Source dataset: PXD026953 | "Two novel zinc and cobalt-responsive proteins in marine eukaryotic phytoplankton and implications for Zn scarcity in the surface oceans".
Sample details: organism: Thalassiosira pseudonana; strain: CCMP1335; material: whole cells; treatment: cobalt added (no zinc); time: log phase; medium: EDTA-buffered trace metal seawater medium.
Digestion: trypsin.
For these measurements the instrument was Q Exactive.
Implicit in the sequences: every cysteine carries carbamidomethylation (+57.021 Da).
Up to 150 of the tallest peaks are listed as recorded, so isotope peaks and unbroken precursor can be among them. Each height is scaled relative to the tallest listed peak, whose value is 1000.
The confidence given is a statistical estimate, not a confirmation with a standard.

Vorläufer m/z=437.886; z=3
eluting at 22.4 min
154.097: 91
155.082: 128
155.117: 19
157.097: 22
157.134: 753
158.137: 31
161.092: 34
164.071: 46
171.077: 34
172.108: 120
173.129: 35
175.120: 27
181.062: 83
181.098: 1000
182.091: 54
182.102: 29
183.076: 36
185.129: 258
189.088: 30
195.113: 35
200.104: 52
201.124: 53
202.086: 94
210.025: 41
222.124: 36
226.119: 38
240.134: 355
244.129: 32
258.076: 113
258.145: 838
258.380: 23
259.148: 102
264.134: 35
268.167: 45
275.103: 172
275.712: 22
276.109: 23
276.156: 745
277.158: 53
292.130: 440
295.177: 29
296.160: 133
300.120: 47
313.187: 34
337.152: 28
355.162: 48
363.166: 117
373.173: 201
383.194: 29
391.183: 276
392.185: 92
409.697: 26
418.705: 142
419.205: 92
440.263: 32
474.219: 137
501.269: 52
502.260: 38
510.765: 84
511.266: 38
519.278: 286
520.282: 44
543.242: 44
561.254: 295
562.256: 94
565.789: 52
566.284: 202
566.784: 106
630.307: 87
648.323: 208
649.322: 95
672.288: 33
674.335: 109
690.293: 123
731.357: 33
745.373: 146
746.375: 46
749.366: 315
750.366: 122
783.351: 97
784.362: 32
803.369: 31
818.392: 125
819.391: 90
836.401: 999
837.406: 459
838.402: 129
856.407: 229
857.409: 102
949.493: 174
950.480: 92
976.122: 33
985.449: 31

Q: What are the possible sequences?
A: YQALSTEKDEK
Reliability: high

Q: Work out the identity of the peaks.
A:
int. AL-CO	157.13
int. AL-CO 13C	158.14
int. ST-CO	161.09
int. ST-H2O	171.08
int. QA-CO	172.11
int. LS-CO	173.13
int. AL	185.13
int. ST	189.09
int. QA	200.10
int. LS	201.12
int. KD	244.13
y2-H2O+	258.15
y2-H2O+ 13C	259.15
a2+	264.13
b2-NH3+	275.10
b2-NH3+ 13C	276.11
y2+	276.16
y2+ 13C	277.16
b2+	292.13
int. QAL	313.19
b3+	363.17
y3-H2O+	373.17
y3+	391.18
y3+ 13C	392.19
y7-H2O++	409.70
y7++	418.71
y7++ 13C	419.21
int. TEKD	474.22
y4-H2O+	501.27
y9++	510.77
y9++ 13C	511.27
y4+	519.28
y4+ 13C	520.28
y10-H2O++	565.79
y10-NH3++	566.28
y10-NH3++ 13C	566.78
y5-H2O+	630.31
y5+	648.32
y5+ 13C	649.32
y6-H2O+	731.36
y6+	749.37
y6+ 13C	750.37
y7-H2O+	818.39
y7-H2O+ 13C	819.39
y7+	836.40
y7+ 13C	837.41
y7+ 13C2	838.40
y8+	949.49

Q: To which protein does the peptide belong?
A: Thioredoxin domain-containing protein (THAPSDRAFT_28842, B8C4S9, Thalassiosira pseudonana), residues 132 to 142.

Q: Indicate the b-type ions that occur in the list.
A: b2 and b3.

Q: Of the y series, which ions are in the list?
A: y2, y3, y4, y5, y6, y7, y8 and y9.